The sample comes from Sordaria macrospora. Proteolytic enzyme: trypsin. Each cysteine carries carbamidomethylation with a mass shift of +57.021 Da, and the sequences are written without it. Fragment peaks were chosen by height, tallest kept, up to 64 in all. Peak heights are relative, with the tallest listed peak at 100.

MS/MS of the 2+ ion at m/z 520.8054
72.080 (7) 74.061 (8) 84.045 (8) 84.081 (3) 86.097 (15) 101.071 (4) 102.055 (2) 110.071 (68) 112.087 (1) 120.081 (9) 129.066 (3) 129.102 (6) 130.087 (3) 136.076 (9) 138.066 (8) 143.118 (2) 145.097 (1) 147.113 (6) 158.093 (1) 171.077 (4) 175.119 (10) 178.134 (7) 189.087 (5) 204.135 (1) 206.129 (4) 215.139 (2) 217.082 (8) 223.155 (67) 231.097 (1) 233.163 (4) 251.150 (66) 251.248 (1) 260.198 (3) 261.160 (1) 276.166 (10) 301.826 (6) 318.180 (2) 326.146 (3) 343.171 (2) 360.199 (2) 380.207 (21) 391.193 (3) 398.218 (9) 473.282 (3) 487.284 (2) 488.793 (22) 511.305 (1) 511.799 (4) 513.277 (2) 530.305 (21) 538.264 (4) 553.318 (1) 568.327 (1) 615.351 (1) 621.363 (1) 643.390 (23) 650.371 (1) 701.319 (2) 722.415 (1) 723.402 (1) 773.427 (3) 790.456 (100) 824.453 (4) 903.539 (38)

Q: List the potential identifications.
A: HLFLGIGQR (confidence 99%)

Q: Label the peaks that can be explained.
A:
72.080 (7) [?] 74.061 (8) [?] 84.045 (8) [immonium Q-NH3] 84.081 (3) [?] 86.097 (15) [immonium L/I] 101.071 (4) [immonium Q] 102.055 (2) [?] 110.071 (68) [immonium H] 112.087 (1) [immonium R-NH3] 120.081 (9) [immonium F] 129.066 (3) [?] 129.102 (6) [?] 130.087 (3) [?] 136.076 (9) [?] 138.066 (8) [?] 143.118 (2) [?] 145.097 (1) [?] 147.113 (6) [?] 158.093 (1) [y1-NH3] 171.077 (4) [?] 175.119 (10) [y1] 178.134 (7) [?] 189.087 (5) [?] 204.135 (1) [?] 206.129 (4) [?] 215.139 (2) [?] 217.082 (8) [?] 223.155 (67) [a2] 231.097 (1) [?] 233.163 (4) [LF-CO internal] 251.150 (66) [b2] 251.248 (1) [?] 260.198 (3) [?] 261.160 (1) [LF internal] 276.166 (10) [?] 301.826 (6) [?] 318.180 (2) [FLG internal] 326.146 (3) [?] 343.171 (2) [y3-NH3] 360.199 (2) [y3] 380.207 (21) [b3-H2O] 391.193 (3) [?] 398.218 (9) [b3] 473.282 (3) [y4] 487.284 (2) [?] 488.793 (22) [?] 511.305 (1) [b4] 511.799 (4) [prec-H2O++] 513.277 (2) [y5-NH3] 530.305 (21) [y5] 538.264 (4) [?] 553.318 (1) [?] 568.327 (1) [b5] 615.351 (1) [?] 621.363 (1) [?] 643.390 (23) [y6] 650.371 (1) [?] 701.319 (2) [?] 722.415 (1) [?] 723.402 (1) [?] 773.427 (3) [y7-NH3] 790.456 (100) [y7] 824.453 (4) [?] 903.539 (38) [y8]

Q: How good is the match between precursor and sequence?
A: Against the calculated m/z of 520.8036, the error is +3.4 ppm.

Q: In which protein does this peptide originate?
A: laccase (SMACR_08663, A0A8S8ZMV0), residues 189 to 197.

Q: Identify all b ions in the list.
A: b2, b3, b4 and b5.